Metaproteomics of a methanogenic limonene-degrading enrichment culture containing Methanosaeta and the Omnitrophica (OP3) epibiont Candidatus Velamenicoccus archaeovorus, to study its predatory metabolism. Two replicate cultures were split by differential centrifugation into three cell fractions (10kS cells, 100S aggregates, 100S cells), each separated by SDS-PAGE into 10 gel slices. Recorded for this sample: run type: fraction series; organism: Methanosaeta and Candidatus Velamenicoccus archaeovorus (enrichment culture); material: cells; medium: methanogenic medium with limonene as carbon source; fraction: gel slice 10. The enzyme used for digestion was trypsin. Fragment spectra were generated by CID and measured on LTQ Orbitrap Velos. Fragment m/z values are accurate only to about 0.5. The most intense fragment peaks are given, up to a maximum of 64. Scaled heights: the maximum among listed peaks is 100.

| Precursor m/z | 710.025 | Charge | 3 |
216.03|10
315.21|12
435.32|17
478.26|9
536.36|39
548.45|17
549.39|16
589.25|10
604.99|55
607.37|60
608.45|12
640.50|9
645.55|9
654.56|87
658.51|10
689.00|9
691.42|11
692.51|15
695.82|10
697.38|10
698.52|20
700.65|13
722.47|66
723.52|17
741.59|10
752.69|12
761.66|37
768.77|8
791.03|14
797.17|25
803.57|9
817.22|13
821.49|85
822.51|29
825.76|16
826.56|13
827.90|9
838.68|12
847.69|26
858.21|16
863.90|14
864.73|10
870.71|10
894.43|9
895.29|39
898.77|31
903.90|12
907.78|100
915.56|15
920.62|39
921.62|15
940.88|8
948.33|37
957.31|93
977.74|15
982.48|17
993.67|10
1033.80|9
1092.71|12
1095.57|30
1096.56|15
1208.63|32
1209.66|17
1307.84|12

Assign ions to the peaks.
y15^2 (907.78), y16^2 (957.31), b11^2 (654.56), y7 (821.49), y6 (722.47), y5 or b5 (607.37), b10^2 (604.99), b16-H2O^2 (895.29), y8 (920.62), y4 (536.36), y13^2 or b13^2 (761.66), b10 (1208.63), b9 (1095.57), y7 13C (822.51), b15^2 (847.69), b14^2 (797.17), y3 (435.32), b10 13C (1209.66), b9^2 (548.45), b8 (982.48), y6 13C (723.52), b17^2 (977.74), b9 13C (1096.56), y8 13C (921.62), b11 (1307.84), b15-H2O^2 (838.68), y13-H2O^2 or b13-H2O^2 (752.69), b3 (315.21), b16^2 (903.90), b2 (216.03), b11-H2O^2 (645.55), b4 (478.26)

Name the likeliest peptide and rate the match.
SQVYEPDYLIVVDATLM(ox)R
Conf.: 0.99